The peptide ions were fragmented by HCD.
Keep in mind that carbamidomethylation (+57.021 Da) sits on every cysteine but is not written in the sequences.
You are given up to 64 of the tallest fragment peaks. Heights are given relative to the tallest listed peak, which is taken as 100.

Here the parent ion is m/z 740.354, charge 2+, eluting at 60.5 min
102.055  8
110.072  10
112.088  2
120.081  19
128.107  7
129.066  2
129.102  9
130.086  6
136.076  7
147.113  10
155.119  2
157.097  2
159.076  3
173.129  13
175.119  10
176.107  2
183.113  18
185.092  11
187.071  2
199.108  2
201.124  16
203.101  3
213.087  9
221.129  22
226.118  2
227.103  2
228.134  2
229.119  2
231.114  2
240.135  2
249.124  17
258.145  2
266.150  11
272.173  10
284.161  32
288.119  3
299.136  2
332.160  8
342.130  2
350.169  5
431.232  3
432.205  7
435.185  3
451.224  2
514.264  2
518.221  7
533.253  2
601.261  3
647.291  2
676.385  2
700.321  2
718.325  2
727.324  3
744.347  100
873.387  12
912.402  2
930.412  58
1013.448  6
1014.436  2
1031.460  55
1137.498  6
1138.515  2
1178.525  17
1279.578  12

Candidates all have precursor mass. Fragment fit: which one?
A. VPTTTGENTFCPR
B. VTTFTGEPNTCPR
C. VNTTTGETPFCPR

B
The b and y ions that match come to 3 for A, 12 for B and 3 for C.

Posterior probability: 0.99
Fragment annotation: y6 = 744.347, y8 = 930.412, y9 = 1031.460, b3-H2O = 284.161, internal TF-CO = 221.129, F immonium = 120.081, b2-H2O = 183.113, y10 = 1178.525, internal TF = 249.124, b2 = 201.124, a2 = 173.129, y7 = 873.387, y11 = 1279.578, internal TT-H2O = 185.092, y2 = 272.173, y1 = 175.119, E immonium = 102.055, internal TTF-H2O = 332.160, y3 = 432.205, y9-H2O = 1013.448, internal TTF = 350.169, y6-NH3 = 727.324, b4-H2O = 431.232, internal TGE = 288.119, internal FTGE = 435.185, internal TT = 203.101, internal TG = 159.076, internal EP = 227.103, y4 = 533.253, internal EP-CO = 199.108, internal GE = 187.071, internal TF-H2O = 231.114, y5 = 647.291, y9-NH3 = 1014.436, R-NH3 immonium = 112.088, y8-H2O = 912.402